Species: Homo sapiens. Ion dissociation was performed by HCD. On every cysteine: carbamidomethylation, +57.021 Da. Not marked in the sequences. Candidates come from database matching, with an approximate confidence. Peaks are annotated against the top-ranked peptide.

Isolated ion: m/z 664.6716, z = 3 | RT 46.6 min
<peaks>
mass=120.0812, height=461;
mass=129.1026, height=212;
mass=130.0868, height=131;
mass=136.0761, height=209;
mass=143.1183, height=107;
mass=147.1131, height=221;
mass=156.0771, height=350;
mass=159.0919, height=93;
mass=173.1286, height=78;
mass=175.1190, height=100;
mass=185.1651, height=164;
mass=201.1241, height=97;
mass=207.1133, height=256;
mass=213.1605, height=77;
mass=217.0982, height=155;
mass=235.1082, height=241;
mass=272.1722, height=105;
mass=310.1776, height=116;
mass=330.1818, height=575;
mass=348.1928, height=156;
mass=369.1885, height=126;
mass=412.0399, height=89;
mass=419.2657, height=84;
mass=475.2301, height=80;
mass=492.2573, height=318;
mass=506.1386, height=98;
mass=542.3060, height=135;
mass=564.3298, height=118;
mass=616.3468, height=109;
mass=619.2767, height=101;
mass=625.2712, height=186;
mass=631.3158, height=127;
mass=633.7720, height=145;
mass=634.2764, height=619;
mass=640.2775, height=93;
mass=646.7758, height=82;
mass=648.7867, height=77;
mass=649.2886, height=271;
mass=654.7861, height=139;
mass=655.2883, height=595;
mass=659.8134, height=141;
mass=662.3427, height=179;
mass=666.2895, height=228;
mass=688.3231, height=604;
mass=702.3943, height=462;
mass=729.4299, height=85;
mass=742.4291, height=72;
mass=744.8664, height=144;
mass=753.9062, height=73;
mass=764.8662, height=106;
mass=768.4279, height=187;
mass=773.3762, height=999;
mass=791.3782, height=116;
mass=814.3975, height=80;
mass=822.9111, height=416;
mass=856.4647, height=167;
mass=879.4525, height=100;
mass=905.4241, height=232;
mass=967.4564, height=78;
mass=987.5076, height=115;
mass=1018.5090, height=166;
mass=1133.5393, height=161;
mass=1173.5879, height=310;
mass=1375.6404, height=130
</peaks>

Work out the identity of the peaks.
| m/z | ion |
|---|---|
| 662.3427 | y6 |
| 905.4241 | y8 +NE |
| 1018.5090 | y9 +L |
| 1133.5393 | y10 +D |
| 659.8134 | y12^2 +GQ |
| 1375.6404 | y13 +G |
| 688.3231 | y13^2 |
| 744.8664 | y14^2 +I |
| 773.3762 | y15^2 +G |
| 822.9111 | y16^2 +V |
| 879.4525 | y17^2 +L |
| 235.1082 | b2 +FS |
| 348.1928 | b3 +L |
| 764.8662 | y15-NH3^2 |
| 814.3975 | y16-NH3^2 |
| 217.0982 | b2-H2O |
| 330.1818 | b3-H2O |
| 207.1133 | a2 |
| 173.1286 | internal SL-CO |
| 185.1651 | internal LV-CO |
| 201.1241 | internal SL |
| 213.1605 | internal LV |
| 120.0812 | immonium F |

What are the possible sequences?
1. FSLVGIGGQDLNEGN[Deamidated]RTLT	firm

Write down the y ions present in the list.
y6, y8, y9, y10, y12, y13, y14, y15, y16 and y17.

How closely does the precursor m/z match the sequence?
m/z (calc) = 664.6726; error = -1.5 ppm.

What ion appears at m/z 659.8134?
At m/z 659.8134: y12^2, corresponding to the last 12 residues (GQDLNEGNRTLT), charge 2+.

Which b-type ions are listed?
b2 and b3.